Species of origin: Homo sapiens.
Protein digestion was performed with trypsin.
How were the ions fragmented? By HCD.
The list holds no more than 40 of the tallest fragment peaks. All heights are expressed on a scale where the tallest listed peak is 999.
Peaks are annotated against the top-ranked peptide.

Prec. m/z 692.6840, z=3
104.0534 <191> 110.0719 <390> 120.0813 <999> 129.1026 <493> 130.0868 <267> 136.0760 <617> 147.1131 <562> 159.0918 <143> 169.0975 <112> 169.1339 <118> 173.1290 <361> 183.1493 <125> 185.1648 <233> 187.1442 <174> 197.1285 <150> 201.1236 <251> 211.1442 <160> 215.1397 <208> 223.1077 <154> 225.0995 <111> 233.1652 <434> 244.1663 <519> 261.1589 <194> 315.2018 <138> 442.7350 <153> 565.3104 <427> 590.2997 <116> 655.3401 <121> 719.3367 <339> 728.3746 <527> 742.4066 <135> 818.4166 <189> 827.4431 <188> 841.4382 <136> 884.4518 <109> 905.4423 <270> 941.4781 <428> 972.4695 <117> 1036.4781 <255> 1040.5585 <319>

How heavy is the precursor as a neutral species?
From (m/z − 1.00728) × 3 we get 2075.030 Da.

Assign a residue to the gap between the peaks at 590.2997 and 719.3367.
That is a gap of 129.0370, so it matches glutamate (E) (residue mass 129.0426).

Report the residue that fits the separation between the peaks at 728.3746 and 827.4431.
Here the gap is 99.0685, a match for valine (V) with its residue mass of 99.0684.

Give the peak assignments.
147.1131: y1 +K
244.1663: y2 +P
315.2018: y3 +A
590.2997: y5 +M[Oxidation]Q
719.3367: y6 +E
818.4166: y7 +V
905.4423: y8 +S
1036.4781: y9 +M
225.0995: b2 +HS
565.3104: b5 +VLQ
728.3746: b6 +Y
827.4431: b7 +V
884.4518: b8 +G
442.7350: b8²⁺
941.4781: b9 +G
1040.5585: b10 +V
129.1026: y1-H2O
130.0868: y1-NH3
655.3401: y6-CH4SO
841.4382: y8-CH4SO
169.0975: int(AP)
104.0534: imm M
110.0719: imm H
136.0760: imm Y

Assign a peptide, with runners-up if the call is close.
HSVLQYVGGVMSVEM[Oxidation]QAPK, 99%